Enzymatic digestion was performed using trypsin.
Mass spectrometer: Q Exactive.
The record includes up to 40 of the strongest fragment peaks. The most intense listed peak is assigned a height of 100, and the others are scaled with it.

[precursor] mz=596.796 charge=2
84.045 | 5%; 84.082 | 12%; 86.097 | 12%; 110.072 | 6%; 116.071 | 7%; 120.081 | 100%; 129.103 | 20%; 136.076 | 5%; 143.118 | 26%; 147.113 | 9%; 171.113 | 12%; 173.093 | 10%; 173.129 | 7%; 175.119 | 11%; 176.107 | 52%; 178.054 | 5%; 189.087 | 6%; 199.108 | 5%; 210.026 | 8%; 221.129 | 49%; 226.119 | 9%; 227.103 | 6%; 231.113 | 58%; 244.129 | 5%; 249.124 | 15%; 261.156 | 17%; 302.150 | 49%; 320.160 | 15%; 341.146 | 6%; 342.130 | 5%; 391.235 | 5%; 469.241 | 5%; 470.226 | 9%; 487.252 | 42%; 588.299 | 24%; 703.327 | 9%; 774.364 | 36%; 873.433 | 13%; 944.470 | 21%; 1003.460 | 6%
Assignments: 147.113 = y1, 261.156 = y2, 487.252 = y4, 588.299 = y5, 703.327 = y6, 774.364 = y7, 873.433 = y8, 944.470 = y9, 249.124 = b2, 320.160 = b3, 129.103 = y1-H2O, 244.129 = y2-NH3, 469.241 = y4-H2O, 470.226 = y4-NH3, 231.113 = b2-H2O, 302.150 = b3-H2O, 221.129 = a2, 143.118 = AV-CO internal, 171.113 = AV internal, 173.093 = TA internal, 199.108 = TP internal, 227.103 = PE internal, 341.146 = PEN internal, 84.045 = immonium E-H2O, 84.082 = immonium K-NH3, 120.081 = immonium F
Suggested sequence: FTAVADTPENK
How sure: 0.99
Elemental formula: C52H81N13O19
Cleavages seen: 8 of 10
Observed mass: 1191.577 Da